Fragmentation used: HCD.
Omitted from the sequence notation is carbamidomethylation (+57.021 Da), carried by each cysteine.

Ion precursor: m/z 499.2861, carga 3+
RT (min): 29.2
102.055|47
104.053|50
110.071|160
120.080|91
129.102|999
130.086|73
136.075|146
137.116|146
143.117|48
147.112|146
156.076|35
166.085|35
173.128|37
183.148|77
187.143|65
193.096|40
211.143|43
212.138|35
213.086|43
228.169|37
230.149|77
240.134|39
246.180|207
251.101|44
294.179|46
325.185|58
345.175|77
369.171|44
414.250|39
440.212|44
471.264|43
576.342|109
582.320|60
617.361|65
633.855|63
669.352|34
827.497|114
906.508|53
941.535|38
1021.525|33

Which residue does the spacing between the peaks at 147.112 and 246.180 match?
The gap is 99.068, which matches valine (V), residue mass 99.068.

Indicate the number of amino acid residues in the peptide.
It has 13 residues.

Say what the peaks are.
{"147.112": "y1+ +K", "246.180": "y2+ +V", "617.361": "y5+ +KQD", "827.497": "y7+ +PI", "414.250": "y7++", "941.535": "y8+ +N", "576.342": "y10++ +PL", "633.855": "y11++ +D", "230.149": "b2+ +TK", "345.175": "b3+ +D", "669.352": "b6+ +PLN", "129.102": "y1-H2O+", "130.086": "y1-NH3+", "228.169": "y2-H2O+", "212.138": "b2-H2O+", "325.185": "internal PLN", "440.212": "internal DPLN", "582.320": "internal PIKQD"}

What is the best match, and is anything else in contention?
TKDPLNPIKQDVK - 0.99

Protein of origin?
Inorganic pyrophosphatase (PPA1, Q15181), residues 62 to 74.

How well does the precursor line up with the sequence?
Since the calculated m/z is 499.2875, the error works out to -2.8 ppm.